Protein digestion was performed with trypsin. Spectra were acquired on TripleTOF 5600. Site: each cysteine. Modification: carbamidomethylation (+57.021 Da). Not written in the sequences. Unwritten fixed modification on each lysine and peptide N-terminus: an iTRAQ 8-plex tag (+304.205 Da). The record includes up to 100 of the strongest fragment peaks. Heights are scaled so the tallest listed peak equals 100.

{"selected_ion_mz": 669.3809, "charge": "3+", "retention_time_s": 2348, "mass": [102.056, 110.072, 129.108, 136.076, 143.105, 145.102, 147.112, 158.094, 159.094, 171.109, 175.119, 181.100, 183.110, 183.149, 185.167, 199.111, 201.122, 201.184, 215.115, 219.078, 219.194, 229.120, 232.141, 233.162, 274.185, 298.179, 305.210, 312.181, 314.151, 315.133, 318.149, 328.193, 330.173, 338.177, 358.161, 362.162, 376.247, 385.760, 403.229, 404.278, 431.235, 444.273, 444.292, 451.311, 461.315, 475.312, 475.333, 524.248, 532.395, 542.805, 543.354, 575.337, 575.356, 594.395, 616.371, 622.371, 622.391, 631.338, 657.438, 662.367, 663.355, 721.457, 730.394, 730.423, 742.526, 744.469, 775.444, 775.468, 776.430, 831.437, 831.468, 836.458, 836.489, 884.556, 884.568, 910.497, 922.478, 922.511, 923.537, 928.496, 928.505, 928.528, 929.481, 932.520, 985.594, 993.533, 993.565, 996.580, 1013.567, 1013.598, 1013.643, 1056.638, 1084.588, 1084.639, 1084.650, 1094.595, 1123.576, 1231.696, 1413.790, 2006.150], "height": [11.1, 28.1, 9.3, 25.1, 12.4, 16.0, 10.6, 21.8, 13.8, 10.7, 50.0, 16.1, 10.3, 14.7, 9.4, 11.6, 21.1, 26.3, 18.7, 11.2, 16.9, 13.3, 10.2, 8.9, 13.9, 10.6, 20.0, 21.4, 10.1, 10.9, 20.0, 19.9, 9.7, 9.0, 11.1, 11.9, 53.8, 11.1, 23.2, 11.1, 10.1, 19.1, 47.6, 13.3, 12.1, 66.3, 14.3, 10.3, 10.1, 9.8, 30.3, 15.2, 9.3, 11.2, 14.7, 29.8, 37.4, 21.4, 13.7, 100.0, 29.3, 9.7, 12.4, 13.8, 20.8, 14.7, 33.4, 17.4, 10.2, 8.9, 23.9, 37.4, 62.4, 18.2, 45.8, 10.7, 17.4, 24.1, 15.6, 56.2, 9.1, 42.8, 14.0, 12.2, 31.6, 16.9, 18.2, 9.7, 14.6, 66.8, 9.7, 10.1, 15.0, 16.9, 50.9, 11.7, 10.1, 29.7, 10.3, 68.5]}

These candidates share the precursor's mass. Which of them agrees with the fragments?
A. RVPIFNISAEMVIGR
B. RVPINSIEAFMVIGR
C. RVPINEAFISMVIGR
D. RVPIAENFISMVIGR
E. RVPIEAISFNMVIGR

C, RVPINEAFISMVIGR.

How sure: fairly confident
Assigned peaks:
imm. E 102.056
y1-NH3 158.094
y1 175.119
y2-NH3 215.115
y2 232.141
cleaved tag 305.210
int(SMV) 318.149
y3-NH3 328.193
b4++ 385.760
int(ISMV) 431.235
y4 444.292
b1 461.315
a2 532.395
b2-NH3 543.354
y5 575.337
b8++ 616.371
b3 657.438
y6 662.367
y7 775.444
b12++ 831.468
b5 884.556
y8 922.511
y9 993.565
b6-NH3 996.580
b6 1013.598
a7 1056.638
b7 1084.639
b8 1231.696
b10-H2O 1413.790
precursor 2006.150